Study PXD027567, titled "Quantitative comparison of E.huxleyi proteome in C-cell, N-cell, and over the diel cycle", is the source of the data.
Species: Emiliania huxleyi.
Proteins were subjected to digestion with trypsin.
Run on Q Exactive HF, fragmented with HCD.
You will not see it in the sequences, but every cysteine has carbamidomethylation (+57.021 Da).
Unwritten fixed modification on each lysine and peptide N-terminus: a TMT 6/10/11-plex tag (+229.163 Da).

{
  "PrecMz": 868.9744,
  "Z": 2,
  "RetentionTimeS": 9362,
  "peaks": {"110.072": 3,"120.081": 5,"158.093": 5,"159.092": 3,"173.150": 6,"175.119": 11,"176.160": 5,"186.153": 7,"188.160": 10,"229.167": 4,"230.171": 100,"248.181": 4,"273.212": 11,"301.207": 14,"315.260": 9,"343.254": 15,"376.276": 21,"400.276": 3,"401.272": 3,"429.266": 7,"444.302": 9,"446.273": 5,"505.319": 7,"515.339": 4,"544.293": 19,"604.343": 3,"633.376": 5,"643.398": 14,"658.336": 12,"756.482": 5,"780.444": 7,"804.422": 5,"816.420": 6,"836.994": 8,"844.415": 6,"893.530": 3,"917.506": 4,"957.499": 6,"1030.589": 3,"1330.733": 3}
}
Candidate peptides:
1. AQDNWIFQEK (prob. 99%)
Modified residues: only the fixed ones
Molecular formula: C74[13C]8H123N17[15N]2O22
Calculated monoisotopic mass: 1735.9299 Da
Mass error: +2.5 ppm
Matched intensity: 62%
Backbone bonds with an ion: 9 of 9
Matched peaks:
120.081 Imm-F
159.092 Imm-W
230.171 cleaved tag
273.212 a1
301.207 b1
376.276 y1
401.272 a2
429.266 b2
505.319 y2
544.293 b3
633.376 y3
658.336 b4
780.444 y4
816.420 a5
844.415 b5
893.530 y5
957.499 b6